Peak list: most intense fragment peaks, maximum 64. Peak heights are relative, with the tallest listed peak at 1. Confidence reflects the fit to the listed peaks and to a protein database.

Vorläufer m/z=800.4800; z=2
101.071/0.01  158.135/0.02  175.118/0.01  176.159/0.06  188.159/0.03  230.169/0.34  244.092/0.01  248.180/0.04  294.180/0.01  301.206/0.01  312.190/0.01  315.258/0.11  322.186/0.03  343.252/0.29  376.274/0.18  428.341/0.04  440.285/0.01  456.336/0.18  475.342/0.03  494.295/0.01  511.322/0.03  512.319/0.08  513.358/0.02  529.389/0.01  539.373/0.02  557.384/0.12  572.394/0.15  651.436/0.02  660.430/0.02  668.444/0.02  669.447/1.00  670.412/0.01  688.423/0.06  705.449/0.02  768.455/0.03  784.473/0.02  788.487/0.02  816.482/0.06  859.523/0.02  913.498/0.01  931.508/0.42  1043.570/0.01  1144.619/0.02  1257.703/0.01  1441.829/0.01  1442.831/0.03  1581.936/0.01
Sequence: (+229.16)-LITMQDPPVK(+229.16), probability 99%
Modifications: a TMT 6/10/11-plex tag on the N-terminus and a TMT 6/10/11-plex tag on K10
Error: -1.1 ppm
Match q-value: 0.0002
Source protein: Uncharacterized protein (NEMVEDRAFT_v1g370, A7SXE4)
Protein positions: 322-331
Organism: Nematostella vectensis
Residues whose order the peaks leave open: none
Peak assignments: immonium Q 101.071, intact tag 230.169, int QD 244.092, int PPV 294.180, a1 315.258, b1 343.252, y1 376.274, a2 428.341, b2 456.336, y2 475.342, a3 529.389, b3-H2O 539.373, b3 557.384, y3 572.394, y4-H2O 651.436, a4 660.430, y4 669.447, b4-H2O 670.412, b4 688.423, y5 784.473, a5 788.487, b5 816.482, b6-H2O 913.498, b6 931.508, y7 1043.570, y8 1144.619, y9 1257.703

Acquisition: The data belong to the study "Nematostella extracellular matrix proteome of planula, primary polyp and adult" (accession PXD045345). Sample organism: Nematostella vectensis. Sample details: material: decellularized mesoglea (extracellular matrix). The peptides result from digestion with trypsin. MS/MS acquired on Q Exactive.